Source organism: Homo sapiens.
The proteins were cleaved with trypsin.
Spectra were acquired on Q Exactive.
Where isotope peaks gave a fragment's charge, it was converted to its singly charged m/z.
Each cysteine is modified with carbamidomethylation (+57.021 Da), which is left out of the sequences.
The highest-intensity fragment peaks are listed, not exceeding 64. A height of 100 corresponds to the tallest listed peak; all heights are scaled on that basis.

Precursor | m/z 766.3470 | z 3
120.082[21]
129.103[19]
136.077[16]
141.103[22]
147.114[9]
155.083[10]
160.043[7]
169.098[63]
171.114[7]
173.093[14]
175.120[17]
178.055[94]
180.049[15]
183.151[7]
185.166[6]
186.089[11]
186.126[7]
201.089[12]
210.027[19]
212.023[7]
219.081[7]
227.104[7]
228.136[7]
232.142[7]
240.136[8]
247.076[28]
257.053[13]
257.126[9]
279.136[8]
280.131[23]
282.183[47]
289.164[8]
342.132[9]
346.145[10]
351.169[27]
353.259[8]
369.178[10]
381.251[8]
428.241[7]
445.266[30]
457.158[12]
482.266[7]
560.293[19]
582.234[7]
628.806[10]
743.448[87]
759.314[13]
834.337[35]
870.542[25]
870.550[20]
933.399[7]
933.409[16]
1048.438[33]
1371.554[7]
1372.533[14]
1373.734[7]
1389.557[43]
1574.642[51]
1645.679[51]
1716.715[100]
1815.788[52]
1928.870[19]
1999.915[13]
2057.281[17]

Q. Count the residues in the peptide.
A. 23 residues in total.

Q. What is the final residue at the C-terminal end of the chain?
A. Arginine, R.

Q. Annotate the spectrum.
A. y17 = 1716.715, internal-AP = 169.098, y18 = 1815.788, y16 = 1645.679, y15 = 1574.642, internal-PAL = 282.183, y12 = 1389.557, y9 = 1048.438, y4 = 445.266, b4-18 = 351.169, b3-18 = 280.131, internal-AP-28 = 141.103, y5 = 560.293, y19 = 1928.870, y1 = 175.120, y8 = 933.409, a2 = 173.093, y12-17 = 1372.533, y14^2 = 759.314, y20 = 1999.915, b2 = 201.089, internal-PEDD = 457.158, internal-AGG = 186.089, b4 = 369.178, internal-AAGG = 257.126, internal-PED = 342.132, internal-PALV = 381.251, internal-APA = 240.136, y2 = 232.142, y4-17 = 428.241, y12-18 = 1371.554, internal-PE = 227.104, internal-VA = 171.114, b5 = 482.266, y10^2 = 582.234

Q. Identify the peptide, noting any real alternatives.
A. {"EAPALVAAGGAPEDDEEDDGRGR": "99%"}